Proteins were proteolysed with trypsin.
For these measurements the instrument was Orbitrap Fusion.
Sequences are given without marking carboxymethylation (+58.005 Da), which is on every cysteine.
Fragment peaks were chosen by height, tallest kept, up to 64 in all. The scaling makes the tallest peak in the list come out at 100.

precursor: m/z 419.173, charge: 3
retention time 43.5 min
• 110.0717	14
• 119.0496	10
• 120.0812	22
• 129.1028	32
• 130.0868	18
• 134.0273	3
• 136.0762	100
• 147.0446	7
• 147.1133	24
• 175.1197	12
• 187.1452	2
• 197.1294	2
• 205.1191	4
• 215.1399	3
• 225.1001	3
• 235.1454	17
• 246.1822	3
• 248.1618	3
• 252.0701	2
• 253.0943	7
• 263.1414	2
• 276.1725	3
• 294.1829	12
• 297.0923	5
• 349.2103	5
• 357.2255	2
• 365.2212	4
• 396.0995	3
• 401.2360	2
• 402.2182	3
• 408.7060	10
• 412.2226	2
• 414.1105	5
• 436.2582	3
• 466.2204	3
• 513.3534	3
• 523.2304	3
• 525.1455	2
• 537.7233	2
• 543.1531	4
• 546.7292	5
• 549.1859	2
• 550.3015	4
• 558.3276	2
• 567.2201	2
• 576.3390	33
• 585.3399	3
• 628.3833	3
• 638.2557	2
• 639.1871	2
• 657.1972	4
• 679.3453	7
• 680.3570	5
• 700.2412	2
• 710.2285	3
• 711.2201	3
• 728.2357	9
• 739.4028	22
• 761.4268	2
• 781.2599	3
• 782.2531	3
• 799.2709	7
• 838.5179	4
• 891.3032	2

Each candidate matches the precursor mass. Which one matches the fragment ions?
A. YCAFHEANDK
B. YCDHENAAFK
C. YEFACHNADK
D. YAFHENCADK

B
b and y ions matched: 3 for A, 10 for B, 2 for C and 2 for D.

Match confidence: confident, 99%
Fragment matches: [(147.1133, "y(1)"), (294.1829, "y(2)"), (365.2212, "y(3)"), (436.2582, "y(4)"), (550.3015, "y(5)"), (679.3453, "y(6)"), (408.7060, "y(7)++"), (466.2204, "y(8)++"), (546.7292, "y(9)++"), (891.3032, "b(7)"), (129.1028, "y(1)-H2O"), (130.0868, "y(1)-NH3"), (276.1725, "y(2)-H2O"), (537.7233, "y(9)-H2O++"), (297.0923, "a(2)"), (225.1001, "internal DH-CO"), (253.0943, "internal DH"), (414.1105, "internal CDH"), (543.1531, "internal CDHE"), (110.0717, "Imm-H"), (120.0812, "Imm-F"), (136.0762, "Imm-Y")]